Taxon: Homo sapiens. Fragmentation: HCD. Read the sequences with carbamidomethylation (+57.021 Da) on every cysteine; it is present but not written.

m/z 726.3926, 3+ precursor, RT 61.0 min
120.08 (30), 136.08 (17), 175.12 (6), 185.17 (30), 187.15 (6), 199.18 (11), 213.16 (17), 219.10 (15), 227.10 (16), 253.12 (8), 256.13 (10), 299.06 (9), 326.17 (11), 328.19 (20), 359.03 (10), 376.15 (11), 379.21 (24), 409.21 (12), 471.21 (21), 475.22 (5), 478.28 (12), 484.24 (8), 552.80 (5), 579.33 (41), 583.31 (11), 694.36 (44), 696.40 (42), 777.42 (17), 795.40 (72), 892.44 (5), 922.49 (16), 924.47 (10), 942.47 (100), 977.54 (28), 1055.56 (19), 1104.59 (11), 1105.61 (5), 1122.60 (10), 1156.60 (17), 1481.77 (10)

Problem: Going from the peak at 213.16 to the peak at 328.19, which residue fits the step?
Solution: A gap of 115.03 fits aspartate (D), residue mass 115.03.

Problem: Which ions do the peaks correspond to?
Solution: 942.47 = y8, 795.40 = y7, 694.36 = y6, 696.40 = b7, 579.33 = y5, 120.08 = immonium F, 185.17 = a2, 379.21 = y3, 328.19 = b3, 1055.56 = y9, 213.16 = b2, 1156.60 = y10, 922.49 = b9, 227.10 = int(PE), 478.28 = y4, 1104.59 = b11-H2O, 326.17 = int(PEV), 583.31 = b6, 256.13 = int(PGT), 1122.60 = b11, 924.47 = y8-H2O, 1481.77 = y13, 175.12 = y1

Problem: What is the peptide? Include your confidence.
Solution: LVDPGTLPEVTLFTDTVGFR
Confidence: firm
Runners-up: none close

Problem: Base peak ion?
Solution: mz=942.47; ion=y8; description=the last 8 residues (FTDTVGFR), charge 1+

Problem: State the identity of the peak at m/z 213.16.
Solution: What appears at m/z 213.16 is b2, namely the first 2 residues (LV), charge 1+.